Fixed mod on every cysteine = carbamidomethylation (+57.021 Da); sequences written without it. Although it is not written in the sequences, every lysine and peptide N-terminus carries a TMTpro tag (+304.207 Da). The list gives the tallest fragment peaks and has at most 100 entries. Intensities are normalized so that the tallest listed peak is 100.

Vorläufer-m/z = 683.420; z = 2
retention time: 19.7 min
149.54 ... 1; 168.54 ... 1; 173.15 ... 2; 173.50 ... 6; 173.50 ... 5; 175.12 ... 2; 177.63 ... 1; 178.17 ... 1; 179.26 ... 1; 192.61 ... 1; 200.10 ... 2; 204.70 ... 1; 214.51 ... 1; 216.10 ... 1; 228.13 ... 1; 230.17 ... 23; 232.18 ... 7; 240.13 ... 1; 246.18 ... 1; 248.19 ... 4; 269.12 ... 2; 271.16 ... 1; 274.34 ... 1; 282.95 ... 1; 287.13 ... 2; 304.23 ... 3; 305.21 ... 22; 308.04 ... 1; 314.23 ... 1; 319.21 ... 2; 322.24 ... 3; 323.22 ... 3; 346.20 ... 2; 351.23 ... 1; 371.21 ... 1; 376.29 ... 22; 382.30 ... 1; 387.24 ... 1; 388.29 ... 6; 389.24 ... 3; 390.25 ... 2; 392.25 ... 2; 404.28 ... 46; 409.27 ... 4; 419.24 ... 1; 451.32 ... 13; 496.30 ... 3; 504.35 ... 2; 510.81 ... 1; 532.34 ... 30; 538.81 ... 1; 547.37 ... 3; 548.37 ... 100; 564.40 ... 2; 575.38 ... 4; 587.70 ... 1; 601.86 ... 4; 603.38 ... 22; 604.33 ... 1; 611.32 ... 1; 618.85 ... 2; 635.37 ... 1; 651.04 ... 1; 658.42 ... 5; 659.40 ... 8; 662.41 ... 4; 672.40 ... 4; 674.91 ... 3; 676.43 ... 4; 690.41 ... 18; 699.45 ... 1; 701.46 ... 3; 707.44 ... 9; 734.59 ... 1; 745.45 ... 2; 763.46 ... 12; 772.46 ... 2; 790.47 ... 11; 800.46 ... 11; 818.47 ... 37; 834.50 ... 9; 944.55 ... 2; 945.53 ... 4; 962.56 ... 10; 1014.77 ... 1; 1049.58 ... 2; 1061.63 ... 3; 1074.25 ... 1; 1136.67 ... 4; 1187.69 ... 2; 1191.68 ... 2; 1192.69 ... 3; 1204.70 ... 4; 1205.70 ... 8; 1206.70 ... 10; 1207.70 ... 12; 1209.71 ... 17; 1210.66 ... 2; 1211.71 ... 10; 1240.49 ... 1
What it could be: {"VQASQPK": "99%"}
Formula: C48[13C]14H106N12[15N]4O17
Explained intensity: 65%
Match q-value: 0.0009
Observed mass: 1364.825 Da
Residues the ladder does not order: none
Peak labels:
200.10	int. QA
216.10	int. SQ
269.12	int. QAS-H2O
287.13	int. QAS
305.21	intact tag
376.29	a1
404.28	b1
451.32	y1
504.35	a2
532.34	b2
548.37	y2
575.38	a3
603.38	b3
658.42	y3-H2O
659.40	y3-NH3
662.41	a4
672.40	b4-H2O
674.91	prec-NH3^2
676.43	y3
690.41	b4
745.45	y4-H2O
763.46	y4
790.47	a5
800.46	b5-H2O
818.47	b5
834.50	y5
944.55	y6-H2O
945.53	y6-NH3
962.56	y6

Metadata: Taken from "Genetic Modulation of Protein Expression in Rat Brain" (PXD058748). Organism: Rattus norvegicus. Conditions of this sample: material: whole brain. The digest was prepared with trypsin. The instrument was Orbitrap Fusion, and the fragmentation method was HCD.